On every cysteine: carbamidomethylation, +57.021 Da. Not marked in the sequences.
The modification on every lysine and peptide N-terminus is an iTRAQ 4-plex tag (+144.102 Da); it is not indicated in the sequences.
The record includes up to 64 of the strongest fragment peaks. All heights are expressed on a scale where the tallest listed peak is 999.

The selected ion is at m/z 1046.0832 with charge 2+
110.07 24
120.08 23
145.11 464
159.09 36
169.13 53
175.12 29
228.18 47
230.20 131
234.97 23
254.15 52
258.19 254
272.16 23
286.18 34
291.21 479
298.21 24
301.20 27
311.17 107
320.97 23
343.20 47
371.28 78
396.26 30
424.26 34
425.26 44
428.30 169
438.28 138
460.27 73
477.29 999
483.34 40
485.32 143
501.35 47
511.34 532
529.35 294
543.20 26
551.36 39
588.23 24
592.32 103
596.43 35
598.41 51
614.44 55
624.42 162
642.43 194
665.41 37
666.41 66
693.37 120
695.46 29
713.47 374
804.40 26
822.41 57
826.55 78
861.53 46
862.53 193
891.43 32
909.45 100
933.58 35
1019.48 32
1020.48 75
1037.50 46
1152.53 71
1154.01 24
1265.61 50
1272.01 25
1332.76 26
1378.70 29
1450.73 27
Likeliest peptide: ILGTLALIDQSETDWK
Assignment confidence: 0.99
Alternatives: none
Molecular formula: C89[13C]6H155N21[15N]2O29; Monoisotopic mass: 2090.1503 Da; Share of listed intensity explained: 79%; Bond coverage: 15 of 15; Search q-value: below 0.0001; Source protein: Inorganic pyrophosphatase 2, mitochondrial (Ppa2, Q91VM9); Measured neutral mass: 2090.152 Da; Order not shown by the fragments: none
What each peak is: tag ion 145.11, imm. W 159.09, a1 230.20, int(LGT-H2O) 254.15, b1 258.19, int(LGT) 272.16, int(TLA) 286.18, y1 291.21, int(LAL) 298.21, int(GTLA) 343.20, b2 371.28, b3 428.30, y2-NH3 460.27, y2 477.29, a4 501.35, b4-H2O 511.34, b4 529.35, y3 592.32, a5 614.44, b5-H2O 624.42, b5 642.43, y4 693.37, b6-H2O 695.46, b6 713.47, y5-H2O 804.40, y5 822.41, b7 826.55, y6-H2O 891.43, y6 909.45, y7-H2O 1019.48, y7-NH3 1020.48, y7 1037.50, y8 1152.53, y9 1265.61, y10 1378.70

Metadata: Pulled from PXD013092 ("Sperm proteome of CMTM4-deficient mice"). Sampled organism(s): Mus musculus. Peptides were generated by digestion with trypsin. The data come from Q Exactive.